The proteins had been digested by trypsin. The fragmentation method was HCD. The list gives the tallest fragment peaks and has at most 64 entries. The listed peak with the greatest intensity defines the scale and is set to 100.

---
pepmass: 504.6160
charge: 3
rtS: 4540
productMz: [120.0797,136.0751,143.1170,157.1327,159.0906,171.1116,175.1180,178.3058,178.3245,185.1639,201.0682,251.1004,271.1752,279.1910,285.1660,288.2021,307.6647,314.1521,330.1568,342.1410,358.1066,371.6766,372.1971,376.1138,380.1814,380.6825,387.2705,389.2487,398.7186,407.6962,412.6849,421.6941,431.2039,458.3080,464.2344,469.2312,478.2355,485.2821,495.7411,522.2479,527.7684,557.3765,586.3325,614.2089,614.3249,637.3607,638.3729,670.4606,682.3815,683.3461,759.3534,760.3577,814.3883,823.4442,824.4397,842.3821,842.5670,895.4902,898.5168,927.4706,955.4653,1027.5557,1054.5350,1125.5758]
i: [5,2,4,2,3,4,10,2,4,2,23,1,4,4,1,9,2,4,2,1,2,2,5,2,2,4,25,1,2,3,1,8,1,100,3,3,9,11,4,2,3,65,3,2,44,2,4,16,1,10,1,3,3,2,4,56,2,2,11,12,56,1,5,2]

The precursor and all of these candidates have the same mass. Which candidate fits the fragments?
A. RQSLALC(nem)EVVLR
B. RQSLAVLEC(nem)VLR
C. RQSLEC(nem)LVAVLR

C, peptide RQSLEC(nem)LVAVLR.

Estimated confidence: 99%
Peak assignments: [(143.1170, "VA-CO internal"), (171.1116, "VA internal"), (175.1180, "y1"), (271.1752, "y2-NH3"), (279.1910, "y5^2"), (285.1660, "b2"), (288.2021, "y2"), (307.6647, "b5^2"), (358.1066, "EC(nem) internal"), (372.1971, "b3"), (387.2705, "y3"), (412.6849, "b6-H2O^2"), (421.6941, "b6^2"), (458.3080, "y4"), (469.2312, "b7-H2O^2"), (478.2355, "b7^2"), (485.2821, "b4"), (527.7684, "b8^2"), (557.3765, "y5"), (586.3325, "a5"), (614.3249, "b5"), (670.4606, "y6"), (814.3883, "a6"), (842.3821, "b6"), (898.5168, "y7"), (927.4706, "a7"), (955.4653, "b7"), (1027.5557, "y8"), (1054.5350, "b8"), (1125.5758, "b9")]